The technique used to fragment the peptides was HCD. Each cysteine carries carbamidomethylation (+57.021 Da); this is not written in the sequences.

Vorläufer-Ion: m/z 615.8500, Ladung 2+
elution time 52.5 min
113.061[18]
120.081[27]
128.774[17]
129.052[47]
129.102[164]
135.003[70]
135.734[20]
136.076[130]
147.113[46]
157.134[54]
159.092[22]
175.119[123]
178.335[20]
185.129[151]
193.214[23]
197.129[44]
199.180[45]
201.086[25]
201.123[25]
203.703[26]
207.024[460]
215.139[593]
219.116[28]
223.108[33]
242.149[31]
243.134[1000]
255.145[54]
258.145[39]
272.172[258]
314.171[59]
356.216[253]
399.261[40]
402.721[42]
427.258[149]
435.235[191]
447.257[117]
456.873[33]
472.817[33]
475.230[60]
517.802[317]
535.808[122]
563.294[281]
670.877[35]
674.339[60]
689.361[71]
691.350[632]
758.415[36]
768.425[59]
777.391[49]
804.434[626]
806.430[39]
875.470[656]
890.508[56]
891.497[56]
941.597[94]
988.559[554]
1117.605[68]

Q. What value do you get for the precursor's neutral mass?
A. With 1.00728 as the proton mass, (m/z − 1.00728) × 2 = 1229.685 Da.

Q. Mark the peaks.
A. y1 +R (175.12); y2 +P (272.17); y3 +Y (435.24); y4 +Q (563.29); y5 +Q (691.35); y6 +L (804.43); y6 2+ (402.72); y7 +A (875.47); y8 +L (988.56); y9 +E (1117.61); b2 +LE (243.13); b3 +L (356.22); b4 +A (427.26); y2-NH3 (255.15); a2 (215.14); a4 (399.26); int(LA-CO) (157.13); int(LA) (185.13); int(LQ) (242.15); int(ELA) (314.17); imm(Y) (136.08)

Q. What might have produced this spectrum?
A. LELALQQYPR (strong, 90%)

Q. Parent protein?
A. DnaJ homolog subfamily C member 1 (DNAJC1, Q96KC8), residues 505 to 514.

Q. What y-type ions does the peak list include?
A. y1, y2, y3, y4, y5, y6, y7, y8 and y9.

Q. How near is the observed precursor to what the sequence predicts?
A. The calculated m/z is 615.8457, so the error is +7.0 ppm.

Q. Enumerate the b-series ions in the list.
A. b2, b3 and b4.